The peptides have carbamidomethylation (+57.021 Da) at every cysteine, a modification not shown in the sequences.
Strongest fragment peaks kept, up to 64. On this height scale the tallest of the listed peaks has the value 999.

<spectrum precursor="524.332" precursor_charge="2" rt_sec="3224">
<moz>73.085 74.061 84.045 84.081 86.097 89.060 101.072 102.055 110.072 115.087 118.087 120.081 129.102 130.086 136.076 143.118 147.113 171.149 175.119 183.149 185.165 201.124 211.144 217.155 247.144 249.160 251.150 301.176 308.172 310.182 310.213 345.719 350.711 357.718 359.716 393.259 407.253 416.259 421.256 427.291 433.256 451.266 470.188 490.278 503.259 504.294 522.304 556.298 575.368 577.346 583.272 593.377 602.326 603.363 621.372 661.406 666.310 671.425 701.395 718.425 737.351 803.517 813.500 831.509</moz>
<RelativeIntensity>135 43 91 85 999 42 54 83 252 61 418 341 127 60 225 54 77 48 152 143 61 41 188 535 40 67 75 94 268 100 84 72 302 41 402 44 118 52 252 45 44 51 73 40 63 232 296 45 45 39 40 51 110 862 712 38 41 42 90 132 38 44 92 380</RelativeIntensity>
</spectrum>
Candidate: AVHLTVPLVV
Certainty: confident
Mods: none
Theoretical neutral mass: 1046.6488 Da
Backbone bonds with an ion: 7 of 9
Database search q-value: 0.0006
Organism: Cupriavidus necator
Neutral mass: 1046.649 Da
Order taken from the database: A1-H3
Peak labels: 118.087 = y1+ | 217.155 = y2+ | 427.291 = y4+ | 308.172 = b3+ | 421.256 = b4+ | 522.304 = b5+ | 621.372 = b6+ | 718.425 = b7+ | 359.716 = b7++ | 831.509 = b8+ | 416.259 = b8++ | 504.294 = b5-H2O+ | 603.363 = b6-H2O+ | 350.711 = b7-H2O++ | 813.500 = b8-H2O+ | 407.253 = b8-H2O++ | 143.118 = a2+ | 393.259 = a4+ | 593.377 = a6+ | 803.517 = a8+ | 183.149 = int PL-CO | 201.124 = int TV | 211.144 = int PL | 251.150 = int HL | 310.213 = int VPL | 451.266 = int VHLT | 74.061 = imm(T) | 86.097 = imm(L/I) | 110.072 = imm(H)

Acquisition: Sample from Cupriavidus necator H16. Conditions of this sample: strain: H16 (DSM 428); genome: GCA_000009285.2; material: whole cells; setting: chemostat steady state; medium: minimal medium, ammonium limitation (fructose carbon source); dilution rate: 0.25 per hour. The protease used was trypsin. Measured on Q Exactive HF (HCD).